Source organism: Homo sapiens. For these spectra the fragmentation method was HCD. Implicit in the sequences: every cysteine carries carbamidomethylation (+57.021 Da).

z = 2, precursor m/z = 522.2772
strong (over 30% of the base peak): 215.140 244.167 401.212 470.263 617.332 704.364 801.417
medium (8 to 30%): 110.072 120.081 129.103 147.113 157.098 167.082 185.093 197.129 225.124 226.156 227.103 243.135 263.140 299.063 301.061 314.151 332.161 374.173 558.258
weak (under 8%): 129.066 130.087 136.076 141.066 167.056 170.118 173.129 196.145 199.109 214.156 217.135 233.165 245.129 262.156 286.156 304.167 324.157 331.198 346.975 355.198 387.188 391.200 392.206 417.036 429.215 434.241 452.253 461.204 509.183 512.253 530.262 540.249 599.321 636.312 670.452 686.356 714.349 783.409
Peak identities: 120.08 immonium F, 129.10 y1-H2O+, 130.09 y1-NH3+, 147.11 y1+, 157.10 internal-PS-CO, 167.08 internal-PS-H2O, 185.09 internal-PS, 199.11 internal-PE-CO, 215.14 a2+, 217.14 internal-FP-CO, 225.12 b2-H2O+, 226.16 y2-H2O+, 227.10 internal-PE, 243.14 b2+, 244.17 y2+, 245.13 internal-FP, 314.15 internal-PSF-H2O, 324.16 internal-PEP, 332.16 internal-PSF, 355.20 y3-H2O+, 374.17 internal-FPE, 392.21 y7-H2O++, 401.21 y7++, 429.22 internal-PSFP, 452.25 y4-H2O+, 461.20 internal-SFPE, 470.26 y4+, 558.26 internal-PSFPE, 599.32 y5-H2O+, 617.33 y5+, 686.36 y6-H2O+, 704.36 y6+, 783.41 y7-H2O+, 801.42 y7+
ID: Q[Deamidated]LPSFPEPK
Assignment confidence: 99%
Not ruled out: none
PTMs: deamidation on Q1
Calculated monoisotopic mass: 1042.5335 Da
Mass error: +6.1 ppm
Intensity explained: 83%
Cleavages seen: 6 of 8
Protein: Sialic acid-binding Ig-like lectin 10 (SIGLEC10, Q96LC7)